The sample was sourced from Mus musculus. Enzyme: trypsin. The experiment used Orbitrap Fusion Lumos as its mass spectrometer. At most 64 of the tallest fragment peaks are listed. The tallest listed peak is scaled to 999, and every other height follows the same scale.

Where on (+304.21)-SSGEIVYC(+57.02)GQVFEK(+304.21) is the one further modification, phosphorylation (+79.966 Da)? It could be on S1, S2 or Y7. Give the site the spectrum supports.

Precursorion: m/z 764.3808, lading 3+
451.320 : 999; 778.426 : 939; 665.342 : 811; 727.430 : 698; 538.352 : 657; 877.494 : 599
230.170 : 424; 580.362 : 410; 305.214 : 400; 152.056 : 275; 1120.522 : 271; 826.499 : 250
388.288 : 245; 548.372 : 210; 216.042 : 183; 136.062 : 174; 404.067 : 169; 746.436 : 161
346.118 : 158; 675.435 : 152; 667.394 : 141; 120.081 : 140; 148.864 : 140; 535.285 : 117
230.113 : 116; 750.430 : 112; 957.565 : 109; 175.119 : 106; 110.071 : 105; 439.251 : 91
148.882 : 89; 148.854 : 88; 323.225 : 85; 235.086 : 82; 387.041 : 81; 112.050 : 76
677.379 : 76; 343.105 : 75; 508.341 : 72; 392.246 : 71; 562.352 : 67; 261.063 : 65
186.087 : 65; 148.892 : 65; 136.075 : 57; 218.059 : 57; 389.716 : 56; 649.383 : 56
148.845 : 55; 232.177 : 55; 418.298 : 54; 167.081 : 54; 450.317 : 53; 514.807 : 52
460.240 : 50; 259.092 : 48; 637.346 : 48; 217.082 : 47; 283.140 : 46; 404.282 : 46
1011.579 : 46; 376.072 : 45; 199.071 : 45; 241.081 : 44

Y7 bears the modification, and the peptide is (+304.21)-SSGEIVY(+79.97)C(+57.02)GQVFEK(+304.21). The assignment to Y7 agrees with b4 at 665.342, b5 at 778.426 and b6 at 877.494, while the assignment to S2 does not. Ion(s) b4 at 665.342, b5 at 778.426 and b6 at 877.494: match for Y7, no match for S1.

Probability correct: 0.99
What each peak is:
F immonium: 120.081
Y immonium: 136.075
internal GQ: 186.087
Y(ph) immonium: 216.042
internal C(+57.02)G: 218.059
cleaved tag: 305.214
internal VY(+79.97): 343.105
internal C(+57.02)GQ: 346.118
internal Y(+79.97)C(+57.02)-CO: 376.072
b1: 392.246
internal Y(+79.97)C(+57.02): 404.067
y1: 451.320
y2-H2O: 562.352
y2: 580.362
a4: 637.346
b4: 665.342
y3: 727.430
a5: 750.430
b5: 778.426
y4: 826.499
b6: 877.494
y6: 1011.579
b7: 1120.522